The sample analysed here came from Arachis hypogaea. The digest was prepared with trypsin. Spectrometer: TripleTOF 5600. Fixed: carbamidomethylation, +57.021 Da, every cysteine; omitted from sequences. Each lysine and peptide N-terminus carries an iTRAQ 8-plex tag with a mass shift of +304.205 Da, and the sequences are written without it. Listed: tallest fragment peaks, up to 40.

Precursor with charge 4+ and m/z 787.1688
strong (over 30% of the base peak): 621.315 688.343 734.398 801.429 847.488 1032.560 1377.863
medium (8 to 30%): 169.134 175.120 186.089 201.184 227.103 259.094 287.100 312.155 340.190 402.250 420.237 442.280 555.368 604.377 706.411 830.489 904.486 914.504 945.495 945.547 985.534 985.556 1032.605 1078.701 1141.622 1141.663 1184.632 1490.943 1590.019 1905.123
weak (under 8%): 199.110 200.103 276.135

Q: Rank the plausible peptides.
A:
* DSNLIGQLFQSDPELAQAILGNDLNR: 99%

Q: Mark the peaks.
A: 175.120 -> y1+, 186.089 -> internal GQ, 200.103 -> internal AQ, 227.103 -> internal PE, 276.135 -> internal FQ, 287.100 -> internal GND, 402.250 -> y3+, 420.237 -> b1+, 621.315 -> b3+, 688.343 -> y6+, 734.398 -> b4+, 801.429 -> y7+, 847.488 -> b5+, 904.486 -> b6+, 914.504 -> y8+, 985.534 -> y9+, 1032.560 -> b7+, 1184.632 -> y11+
Probable co-eluting peptide: KLLDELGIVAEDVPVDQFLPLGR [z=4] - 442.280 -> y4+, 830.489 -> y7+, 1078.701 -> b4+, 1377.863 -> b7+, 1490.943 -> b8+, 1905.123 -> b12+